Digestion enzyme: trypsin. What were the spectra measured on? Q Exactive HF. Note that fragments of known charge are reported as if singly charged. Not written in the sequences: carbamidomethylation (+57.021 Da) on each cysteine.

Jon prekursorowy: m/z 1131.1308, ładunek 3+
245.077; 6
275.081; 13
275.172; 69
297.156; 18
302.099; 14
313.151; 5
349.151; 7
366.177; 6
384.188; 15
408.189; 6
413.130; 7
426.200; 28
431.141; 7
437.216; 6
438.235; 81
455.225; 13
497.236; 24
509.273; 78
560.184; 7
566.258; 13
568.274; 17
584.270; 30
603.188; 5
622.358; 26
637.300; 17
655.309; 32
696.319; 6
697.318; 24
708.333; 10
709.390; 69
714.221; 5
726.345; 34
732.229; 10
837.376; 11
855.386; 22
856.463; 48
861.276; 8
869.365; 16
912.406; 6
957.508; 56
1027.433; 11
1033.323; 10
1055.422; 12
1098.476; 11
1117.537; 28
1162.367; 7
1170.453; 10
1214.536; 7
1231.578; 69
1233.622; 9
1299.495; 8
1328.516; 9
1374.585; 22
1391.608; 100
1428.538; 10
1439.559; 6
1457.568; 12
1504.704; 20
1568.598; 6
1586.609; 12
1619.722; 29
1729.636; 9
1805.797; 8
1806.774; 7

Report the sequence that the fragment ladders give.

The precursor, m/z 1131.1308 with charge state 3+, has neutral mass 3390.371 Da.

y-ion series, C-terminus onward, starting at 19.018 (water plus a proton):
y 275.172: +256.154 = maybe K + Q; order not shown
y 438.235: +163.063 = Y
y 509.273: +71.038 = A
y 622.358: +113.085 = L/I
y 709.390: +87.032 = S
y 856.463: +147.073 = F
y 957.508: +101.045 = T
y 1117.537: +160.029 = C(+57.02)
y 1231.578: +114.041 = N
y 1391.608: +160.030 = C(+57.02)
y 1504.704: +113.096 = L/I
y 1619.722: +115.018 = D
y 1805.797: +186.075 = maybe W, or A + D, or E + G; order not shown
Mass difference, last y ion to MH+: 1585.58 = an open gap

b ladder (N-terminus first), start = proton (1.007):
b 313.151: +312.144 = an open gap
b 384.188: +71.037 = A
b 455.225: +71.037 = A
b 584.270: +129.045 = E
b 655.309: +71.039 = A
b 726.345: +71.036 = A
b 855.386: +129.041 = E
b 912.406: +57.020 = G
b 1027.433: +115.027 = D
b 1098.476: +71.043 = A
b 1328.516: +230.040 = a mass that would fit D + D
b 1457.568: +129.052 = E
b 1586.609: +129.041 = E

Combined: [312.144]AAEAAEGDA[230.040]EE[186.075]DLCNCTFSLAY[256.154]. These steps give only the mass of each gap. Read L as L or I.

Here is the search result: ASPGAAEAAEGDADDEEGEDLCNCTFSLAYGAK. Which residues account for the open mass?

Gap 312.144 -> ASPG (312.143)
Gap 230.040 -> DD (230.054)
Gap 186.075 -> GE (186.064)
Gap 256.154 -> GAK (256.154)
Its calculated mass is 3390.378 Da, and the precursor gives 3390.371.

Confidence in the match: almost certain
Explained peaks:
int DE: 245.077
int CN: 275.081
y3: 275.172
int PGAA: 297.156
int EGD: 302.099
b4: 313.151
b5-H2O: 366.177
b5: 384.188
int PGAAE: 426.200
int ADDE: 431.141
b6-H2O: 437.216
y4: 438.235
b6: 455.225
int PGAAEA: 497.236
y5: 509.273
b7-H2O: 566.258
b7: 584.270
y6: 622.358
b8-H2O: 637.300
b8: 655.309
b9-H2O: 708.333
y7: 709.390
b9: 726.345
b10-H2O: 837.376
b10: 855.386
y8: 856.463
b11: 912.406
y9: 957.508
b12: 1027.433
b13: 1098.476
y10: 1117.537
y11: 1231.578
b15: 1328.516
y12-NH3: 1374.585
y12: 1391.608
b16-H2O: 1439.559
b16: 1457.568
y13: 1504.704
b17-H2O: 1568.598
b17: 1586.609
y14: 1619.722
y16: 1805.797